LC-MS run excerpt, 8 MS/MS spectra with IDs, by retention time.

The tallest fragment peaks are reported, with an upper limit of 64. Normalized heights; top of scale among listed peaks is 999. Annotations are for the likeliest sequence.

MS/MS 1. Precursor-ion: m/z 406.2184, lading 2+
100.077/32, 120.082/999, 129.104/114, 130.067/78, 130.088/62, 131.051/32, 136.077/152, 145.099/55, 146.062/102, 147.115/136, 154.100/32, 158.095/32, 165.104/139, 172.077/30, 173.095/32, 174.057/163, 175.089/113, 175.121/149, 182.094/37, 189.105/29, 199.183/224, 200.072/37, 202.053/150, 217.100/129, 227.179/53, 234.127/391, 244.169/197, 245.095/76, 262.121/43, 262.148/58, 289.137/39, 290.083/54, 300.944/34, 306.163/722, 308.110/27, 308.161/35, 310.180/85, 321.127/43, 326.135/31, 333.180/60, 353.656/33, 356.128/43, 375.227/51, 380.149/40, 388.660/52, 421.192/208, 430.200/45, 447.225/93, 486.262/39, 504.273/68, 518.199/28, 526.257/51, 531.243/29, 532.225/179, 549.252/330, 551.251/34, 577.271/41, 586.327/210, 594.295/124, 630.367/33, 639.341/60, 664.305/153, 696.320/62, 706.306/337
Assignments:
- 147.115: y1
- 310.180: y2
- 526.257: y4
- 639.341: y5
- 173.095: b2
- 129.104: y1-H2O
- 130.088: y1-NH3
- 145.099: a2
- 136.077: imm Y
Best hit: ATLTDYK, good
PTMs: none
Mass error: +12.2 ppm
Cleavages seen: 4 of 6
Order not shown by the fragments: A1-T2, T4-D5

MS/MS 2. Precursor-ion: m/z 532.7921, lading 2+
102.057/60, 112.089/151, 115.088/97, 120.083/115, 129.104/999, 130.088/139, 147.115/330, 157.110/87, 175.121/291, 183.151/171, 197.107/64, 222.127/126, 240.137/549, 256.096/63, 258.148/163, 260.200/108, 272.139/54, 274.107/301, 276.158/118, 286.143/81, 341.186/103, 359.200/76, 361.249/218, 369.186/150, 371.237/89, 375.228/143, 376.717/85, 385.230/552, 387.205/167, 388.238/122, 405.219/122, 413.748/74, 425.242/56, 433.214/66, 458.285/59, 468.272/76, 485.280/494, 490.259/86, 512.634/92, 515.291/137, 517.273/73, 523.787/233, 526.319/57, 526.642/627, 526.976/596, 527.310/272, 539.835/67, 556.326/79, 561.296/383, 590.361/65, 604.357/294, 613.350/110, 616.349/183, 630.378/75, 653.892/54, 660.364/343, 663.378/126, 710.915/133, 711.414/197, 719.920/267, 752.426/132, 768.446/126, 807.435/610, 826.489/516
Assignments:
- 147.115: y1
- 276.158: y2
- 375.228: y3
- 490.259: y4
- 561.296: y5
- 660.364: y6
- 807.435: y7
- 468.272: y8²⁺
- 258.148: b2
- 405.219: b3
- 129.104: y1-H2O
- 130.088: y1-NH3
- 240.137: b2-H2O
- 387.205: b3-H2O
- 102.057: a1
- 523.787: parent-H2O²⁺
- 286.143: internal VAD
- 433.214: internal FVAD
- 120.083: imm F
Best hit: EKFVADVEK, firm
PTMs: none
Mass error: +13.8 ppm
Cleavages seen: 8 of 8
Order not shown by the fragments: none

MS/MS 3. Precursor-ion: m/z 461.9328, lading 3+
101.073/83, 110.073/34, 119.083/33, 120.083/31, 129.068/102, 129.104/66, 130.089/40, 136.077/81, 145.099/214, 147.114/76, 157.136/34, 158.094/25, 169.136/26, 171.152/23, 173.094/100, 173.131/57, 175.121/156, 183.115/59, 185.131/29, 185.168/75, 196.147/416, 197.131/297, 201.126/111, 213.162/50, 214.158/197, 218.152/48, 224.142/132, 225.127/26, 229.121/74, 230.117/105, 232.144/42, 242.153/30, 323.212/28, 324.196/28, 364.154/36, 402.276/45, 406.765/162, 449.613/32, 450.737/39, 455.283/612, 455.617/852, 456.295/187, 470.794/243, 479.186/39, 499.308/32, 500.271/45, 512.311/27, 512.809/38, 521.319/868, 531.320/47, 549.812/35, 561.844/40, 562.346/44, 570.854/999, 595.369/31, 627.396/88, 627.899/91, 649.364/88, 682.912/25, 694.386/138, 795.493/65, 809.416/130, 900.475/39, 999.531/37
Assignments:
- 147.114: y1
- 649.364: y5
- 900.475: y7
- 450.737: y7²⁺
- 999.531: y8
- 500.271: y8²⁺
- 549.812: y9²⁺
- 173.094: b2
- 129.104: y1-H2O
- 130.089: y1-NH3
- 145.099: a2
- 110.073: imm H
- 136.077: imm Y
Best hit: TALVVNHPELYK, good
PTMs: none
Mass error: +15.0 ppm
Cleavages seen: 6 of 11
Order not shown by the fragments: T1-A2, N6-H7, P8-Y11
Apparently also in the isolation window: LDYEAIAK, 2+, precursor 461.75. Ions: y2 218.152, b2 229.121, y4 402.276, y5 531.320, y6 694.386, y7 809.416

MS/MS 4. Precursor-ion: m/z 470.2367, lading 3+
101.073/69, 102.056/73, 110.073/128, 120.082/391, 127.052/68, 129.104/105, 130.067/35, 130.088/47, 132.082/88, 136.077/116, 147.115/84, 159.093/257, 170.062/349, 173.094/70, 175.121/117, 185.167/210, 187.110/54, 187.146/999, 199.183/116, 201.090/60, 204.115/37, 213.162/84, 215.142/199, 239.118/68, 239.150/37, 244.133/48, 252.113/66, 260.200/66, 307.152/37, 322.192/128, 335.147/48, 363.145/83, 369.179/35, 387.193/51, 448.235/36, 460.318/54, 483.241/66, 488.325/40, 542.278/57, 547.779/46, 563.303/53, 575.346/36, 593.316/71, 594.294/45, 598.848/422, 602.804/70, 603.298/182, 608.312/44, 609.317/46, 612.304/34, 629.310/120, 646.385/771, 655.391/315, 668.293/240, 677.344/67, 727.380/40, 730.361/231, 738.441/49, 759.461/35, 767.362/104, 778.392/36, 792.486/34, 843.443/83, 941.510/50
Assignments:
- 175.121: y1
- 542.278: y4
- 629.310: y5
- 730.361: y6
- 843.443: y7
- 547.779: y10²⁺
- 602.804: y11-H2O²⁺
- 603.298: y11-NH3²⁺
- 252.113: internal GGH
- 101.073: imm Q
- 110.073: imm H
- 120.082: imm F
- 136.077: imm Y
- 159.093: imm W
Best hit: WQGGHLTSGFYR, firm
PTMs: none
Mass error: +14.1 ppm
Cleavages seen: 6 of 11
Order not shown by the fragments: W1-Q2, G3-H5, G9-Y11

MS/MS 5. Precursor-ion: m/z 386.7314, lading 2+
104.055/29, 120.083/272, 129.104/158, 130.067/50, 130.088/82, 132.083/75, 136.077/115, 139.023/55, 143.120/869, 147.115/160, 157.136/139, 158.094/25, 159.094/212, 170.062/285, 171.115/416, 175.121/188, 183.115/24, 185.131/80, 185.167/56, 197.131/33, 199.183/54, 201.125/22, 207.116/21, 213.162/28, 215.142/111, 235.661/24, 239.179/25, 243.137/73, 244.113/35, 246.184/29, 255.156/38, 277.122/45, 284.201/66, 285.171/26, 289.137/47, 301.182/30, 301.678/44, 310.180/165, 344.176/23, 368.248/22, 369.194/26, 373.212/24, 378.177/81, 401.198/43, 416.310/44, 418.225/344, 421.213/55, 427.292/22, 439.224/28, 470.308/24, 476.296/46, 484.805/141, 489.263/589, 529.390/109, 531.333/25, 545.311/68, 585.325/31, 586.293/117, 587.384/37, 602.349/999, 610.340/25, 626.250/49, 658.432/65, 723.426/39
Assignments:
- 175.121: y1
- 418.225: y3
- 489.263: y4
- 602.349: y5
- 301.678: y5²⁺
- 171.115: b2
- 284.201: b3
- 158.094: y1-NH3
- 344.176: y2-NH3
- 401.198: y3-NH3
- 585.325: y5-NH3
- 143.120: a2
- 157.136: internal LA-CO
- 185.131: internal LA
- 185.167: internal VL-CO
- 213.162: internal VL
- 244.113: internal GW
- 159.094: imm W
Best hit: AVLAGWR, good
PTMs: none
Mass error: +11.8 ppm
Cleavages seen: 4 of 6
Order not shown by the fragments: A1-V2, G5-W6

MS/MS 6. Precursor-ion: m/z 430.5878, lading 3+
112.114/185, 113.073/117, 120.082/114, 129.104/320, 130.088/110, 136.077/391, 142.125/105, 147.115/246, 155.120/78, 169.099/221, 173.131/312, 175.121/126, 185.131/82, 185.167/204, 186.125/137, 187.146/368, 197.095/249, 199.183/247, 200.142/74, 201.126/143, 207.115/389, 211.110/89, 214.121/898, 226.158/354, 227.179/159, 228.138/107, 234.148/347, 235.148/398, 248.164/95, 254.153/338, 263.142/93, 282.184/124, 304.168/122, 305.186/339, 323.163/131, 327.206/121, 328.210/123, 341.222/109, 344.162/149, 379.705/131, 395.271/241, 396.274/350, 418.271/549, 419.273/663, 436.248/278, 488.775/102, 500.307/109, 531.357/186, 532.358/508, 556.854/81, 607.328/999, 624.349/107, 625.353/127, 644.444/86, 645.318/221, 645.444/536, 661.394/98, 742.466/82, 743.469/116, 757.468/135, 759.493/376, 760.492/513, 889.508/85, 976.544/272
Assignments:
- 147.115: y1
- 532.358: y5
- 661.394: y6
- 889.508: y8
- 976.544: y9
- 488.775: y9²⁺
- 129.104: y1-H2O
- 130.088: y1-NH3
- 436.248: y8-H2O²⁺
- 187.146: a2
Best hit: LTVSDLELSGKK, good
PTMs: none
Mass error: +13.7 ppm
Cleavages seen: 5 of 11
Order not shown by the fragments: L1-V3, D5-L6, L8-K11
Apparently also in the isolation window: VNLIIASK, 2+, precursor 429.28. Ions: b2 214.121, y2 234.148, y3 305.186, b3 327.206, y4 418.271, y5 531.357, y6 644.444

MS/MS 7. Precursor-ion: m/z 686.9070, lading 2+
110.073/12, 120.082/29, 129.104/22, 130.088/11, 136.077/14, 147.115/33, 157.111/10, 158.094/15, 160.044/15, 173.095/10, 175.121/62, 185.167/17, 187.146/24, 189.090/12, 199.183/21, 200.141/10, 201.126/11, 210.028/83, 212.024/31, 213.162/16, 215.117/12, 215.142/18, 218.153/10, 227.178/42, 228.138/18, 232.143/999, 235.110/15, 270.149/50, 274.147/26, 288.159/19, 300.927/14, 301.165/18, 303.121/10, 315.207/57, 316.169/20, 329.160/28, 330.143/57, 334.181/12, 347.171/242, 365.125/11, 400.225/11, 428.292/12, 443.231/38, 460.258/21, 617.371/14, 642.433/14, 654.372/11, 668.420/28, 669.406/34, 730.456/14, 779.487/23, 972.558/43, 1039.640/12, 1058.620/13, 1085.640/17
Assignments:
- 147.115: y1
- 218.153: y2
- 315.207: y3
- 428.292: y4
- 642.433: y6
- 779.487: y7
- 1039.640: y9
- 235.110: b2
- 334.181: b3
- 1058.620: b9
- 129.104: y1-H2O
- 130.088: y1-NH3
- 200.141: y2-H2O
- 201.126: y2-NH3
- 316.169: b3-H2O
- 110.073: imm H
- 120.082: imm F
Best hit: FSVFLHTILPAK, good
PTMs: none
Mass error: +5.8 ppm
Cleavages seen: 8 of 11
Order not shown by the fragments: F1-S2, F4-L5, T7-I8
Apparently also in the isolation window: STVIGNALANITAK, 2+, precursor 686.90. Ions: b2 189.090, b3 288.159, y6 617.371, y7 730.456, y10 972.558, y11 1085.640

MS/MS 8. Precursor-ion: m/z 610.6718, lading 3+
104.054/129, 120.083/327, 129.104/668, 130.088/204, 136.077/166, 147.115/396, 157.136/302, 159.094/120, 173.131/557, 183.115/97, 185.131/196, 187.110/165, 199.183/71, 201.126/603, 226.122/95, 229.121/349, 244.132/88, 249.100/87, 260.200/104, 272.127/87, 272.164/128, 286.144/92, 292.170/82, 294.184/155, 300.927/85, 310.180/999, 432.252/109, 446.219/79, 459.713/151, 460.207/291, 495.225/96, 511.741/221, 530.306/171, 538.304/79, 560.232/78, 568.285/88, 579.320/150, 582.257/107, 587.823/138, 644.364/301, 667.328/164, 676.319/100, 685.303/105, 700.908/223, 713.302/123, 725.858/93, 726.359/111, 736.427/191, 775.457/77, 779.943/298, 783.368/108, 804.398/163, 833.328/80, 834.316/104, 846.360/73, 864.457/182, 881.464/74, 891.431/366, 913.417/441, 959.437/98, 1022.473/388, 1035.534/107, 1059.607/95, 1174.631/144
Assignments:
- 147.115: y1
- 294.184: y2
- 310.180: y5²⁺
- 775.457: y6
- 1059.607: y9
- 530.306: y9²⁺
- 1174.631: y10
- 587.823: y10²⁺
- 644.364: y11²⁺
- 700.908: y12²⁺
- 736.427: y13²⁺
- 779.943: y14²⁺
- 272.127: b3
- 129.104: y1-H2O
- 130.088: y1-NH3
- 244.132: a3
- 272.164: internal SAL
- 286.144: internal LDG
- 120.083: imm F
Best hit: GDVSALLDGQVRPDIFK, firm
PTMs: none
Mass error: +13.8 ppm
Cleavages seen: 10 of 16
Order not shown by the fragments: G1-V3, G9-V11, P13-I15

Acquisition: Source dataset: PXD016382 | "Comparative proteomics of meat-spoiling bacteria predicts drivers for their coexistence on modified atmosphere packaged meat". Recorded for this sample: material: bacterial cells; medium: meat simulation medium; time: exponential growth phase. The peptides come from proteins digested with trypsin. Instrument = Q Exactive HF-X; fragmentation = HCD.